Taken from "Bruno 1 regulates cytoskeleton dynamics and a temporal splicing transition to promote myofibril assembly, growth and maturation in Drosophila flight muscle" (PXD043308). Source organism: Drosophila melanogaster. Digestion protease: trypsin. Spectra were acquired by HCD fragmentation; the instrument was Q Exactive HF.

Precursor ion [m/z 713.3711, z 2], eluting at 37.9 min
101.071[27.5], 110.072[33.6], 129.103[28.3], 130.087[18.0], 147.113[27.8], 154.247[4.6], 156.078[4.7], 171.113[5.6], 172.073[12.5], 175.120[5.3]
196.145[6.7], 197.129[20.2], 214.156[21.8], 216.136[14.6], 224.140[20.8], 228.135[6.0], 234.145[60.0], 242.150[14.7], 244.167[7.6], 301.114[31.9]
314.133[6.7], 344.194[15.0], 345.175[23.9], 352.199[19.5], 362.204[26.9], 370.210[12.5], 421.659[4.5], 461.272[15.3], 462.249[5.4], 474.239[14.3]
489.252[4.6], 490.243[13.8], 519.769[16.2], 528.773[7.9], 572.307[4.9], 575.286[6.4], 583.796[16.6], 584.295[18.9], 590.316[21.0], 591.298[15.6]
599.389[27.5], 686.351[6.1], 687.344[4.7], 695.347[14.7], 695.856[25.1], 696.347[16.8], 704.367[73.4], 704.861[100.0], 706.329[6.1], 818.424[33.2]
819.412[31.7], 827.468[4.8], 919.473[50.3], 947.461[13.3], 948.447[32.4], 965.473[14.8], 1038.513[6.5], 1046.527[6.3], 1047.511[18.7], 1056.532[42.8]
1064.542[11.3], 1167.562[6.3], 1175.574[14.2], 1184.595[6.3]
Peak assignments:
y1 +K	147.113
y2 +S	234.145
y3 +Q	362.204
y4 +V	461.272
y5 +E	590.316
y7 +LN[Deamidated]	818.424
y8 +T	919.473
y9 +H	1056.532
y9²⁺	528.773
y10 +Q	1184.595
b2 +QL	242.150
b3 +Q	370.210
b8	965.473
b9 +V	1064.542
y1-H2O	129.103
y1-NH3	130.087
y2-H2O	216.136
y3-H2O	344.194
y3-NH3	345.175
y5-H2O	572.307
y9-H2O	1038.513
y9-H2O²⁺	519.769
y10-NH3	1167.562
y10-H2O²⁺	583.796
y10-NH3²⁺	584.295
b2-H2O	224.140
b3-H2O	352.199
b4-H2O	489.252
b4-NH3	490.243
b5-NH3	591.298
b7-NH3	819.412
b8-H2O	947.461
b8-NH3	948.447
b8-H2O²⁺	474.239
b9-H2O	1046.527
b9-NH3	1047.511
b10-NH3	1175.574
a1	101.071
a2	214.156
prec-H2O²⁺	704.367
prec-NH3²⁺	704.861
VQ internal	228.135
immonium H	110.072
Assignment: QLQHTLN[Deamidated]EVQSK
Probability: 80%
Other possibilities: none
Neutral mass: 1424.728 Da